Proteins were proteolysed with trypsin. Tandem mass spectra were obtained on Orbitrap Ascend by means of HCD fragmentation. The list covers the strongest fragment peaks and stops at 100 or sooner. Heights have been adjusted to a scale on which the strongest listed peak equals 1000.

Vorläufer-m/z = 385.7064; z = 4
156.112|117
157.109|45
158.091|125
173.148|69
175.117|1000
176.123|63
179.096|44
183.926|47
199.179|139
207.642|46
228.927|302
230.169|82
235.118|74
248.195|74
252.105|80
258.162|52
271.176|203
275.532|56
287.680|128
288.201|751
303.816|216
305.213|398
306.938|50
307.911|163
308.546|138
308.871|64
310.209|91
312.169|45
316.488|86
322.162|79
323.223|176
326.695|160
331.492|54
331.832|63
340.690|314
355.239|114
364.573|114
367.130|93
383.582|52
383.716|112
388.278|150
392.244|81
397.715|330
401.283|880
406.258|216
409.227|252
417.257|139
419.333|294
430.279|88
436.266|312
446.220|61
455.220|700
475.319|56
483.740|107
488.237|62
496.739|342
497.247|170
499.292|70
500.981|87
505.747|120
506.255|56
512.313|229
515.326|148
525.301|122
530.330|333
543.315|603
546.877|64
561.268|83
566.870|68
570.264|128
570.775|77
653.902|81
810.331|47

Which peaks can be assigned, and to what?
[(175.117, "y1 +R"), (288.201, "y2 +I"), (401.283, "y3 +L"), (530.330, "y4 +E"), (406.258, "b1 +[TMTpro]-T"), (543.315, "b2 +H"), (340.690, "b3^2 +H"), (397.715, "b4^2 +N"), (455.220, "b5^2 +D"), (303.816, "b5^3"), (505.747, "b6^2 +T"), (570.264, "b7^2 +E"), (157.109, "y1-18"), (158.091, "y1-17"), (271.176, "y2-17"), (512.313, "y4-18"), (525.301, "b2-18"), (446.220, "b5-18^2"), (496.739, "b6-18^2"), (561.268, "b7-18^2"), (515.326, "a2"), (252.105, "internal-HN"), (367.130, "internal-HND"), (305.213, "intact tag")]

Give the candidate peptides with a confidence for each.
[TMTpro]-THHNDTELIR
Confidence in the match: high, 99%